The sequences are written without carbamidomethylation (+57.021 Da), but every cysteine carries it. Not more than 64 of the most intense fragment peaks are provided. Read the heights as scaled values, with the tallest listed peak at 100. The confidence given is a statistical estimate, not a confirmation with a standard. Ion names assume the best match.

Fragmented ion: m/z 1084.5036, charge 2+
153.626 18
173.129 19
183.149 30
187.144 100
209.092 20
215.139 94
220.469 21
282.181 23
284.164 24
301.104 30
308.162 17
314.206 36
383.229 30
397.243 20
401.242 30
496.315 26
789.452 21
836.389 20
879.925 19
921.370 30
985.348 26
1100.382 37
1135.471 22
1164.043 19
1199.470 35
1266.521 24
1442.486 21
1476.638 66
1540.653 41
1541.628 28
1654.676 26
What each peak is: 985.348 -> y9; 1100.382 -> y10; 1199.470 -> y11; 1540.653 -> y14; 1654.676 -> y15; 215.139 -> b2; 314.206 -> b3; 401.242 -> b4; 921.370 -> y9-CH4SO; 1476.638 -> y14-CH4SO; 383.229 -> b4-H2O; 496.315 -> b5-H2O; 187.144 -> a2
Leading candidate: TIVSLNPIMVDGTGM(ox)CGACR
Assignment confidence: probable, 90%
Also possible: nothing close
Chemical formula: C87H150N26O30S4; Theoretical neutral mass: 2166.9894 Da; Matched intensity: 59%; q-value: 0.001; Order not fixed by the main ion series: T1-I2, P7-M9, G12-R20

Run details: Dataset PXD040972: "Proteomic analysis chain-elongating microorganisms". Peptides were generated by digestion with trypsin. Note that the data were acquired on Q Exactive with HCD fragmentation.